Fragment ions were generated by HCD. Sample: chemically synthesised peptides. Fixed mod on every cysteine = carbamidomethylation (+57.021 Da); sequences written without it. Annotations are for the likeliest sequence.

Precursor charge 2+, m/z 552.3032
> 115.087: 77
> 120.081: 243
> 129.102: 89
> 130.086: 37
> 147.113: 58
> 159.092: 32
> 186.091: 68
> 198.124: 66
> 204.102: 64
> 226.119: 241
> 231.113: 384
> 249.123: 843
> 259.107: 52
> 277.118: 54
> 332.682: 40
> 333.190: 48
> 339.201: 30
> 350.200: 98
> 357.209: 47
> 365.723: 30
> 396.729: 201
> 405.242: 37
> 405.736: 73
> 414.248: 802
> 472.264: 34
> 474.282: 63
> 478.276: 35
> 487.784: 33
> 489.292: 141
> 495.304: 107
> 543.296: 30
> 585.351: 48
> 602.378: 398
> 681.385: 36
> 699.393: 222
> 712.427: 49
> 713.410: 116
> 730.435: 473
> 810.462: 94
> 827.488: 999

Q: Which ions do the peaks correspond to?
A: 147.113 = y1, 333.190 = y2, 489.292 = y3, 602.378 = y4, 730.435 = y5, 365.723 = y5^2+, 827.488 = y6, 414.248 = y6^2+, 487.784 = y7^2+, 277.118 = b2, 129.102 = y1-H2O, 130.086 = y1-NH3, 472.264 = y3-NH3, 585.351 = y4-NH3, 713.410 = y5-NH3, 357.209 = y5-NH3^2+, 810.462 = y6-NH3, 405.736 = y6-NH3^2+, 259.107 = b2-H2O, 249.123 = a2, 543.296 = parent-H2O^2+, 198.124 = PQ-CO internal, 226.119 = PQ internal, 339.201 = PQI internal, 495.304 = PQIR internal, 681.385 = PQIRW internal, 120.081 = imm(F), 159.092 = imm(W)

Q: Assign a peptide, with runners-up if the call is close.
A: {"EFPQIRWK": "99%"}

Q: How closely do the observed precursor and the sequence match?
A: Against the calculated m/z of 552.3035, the error is -0.5 ppm.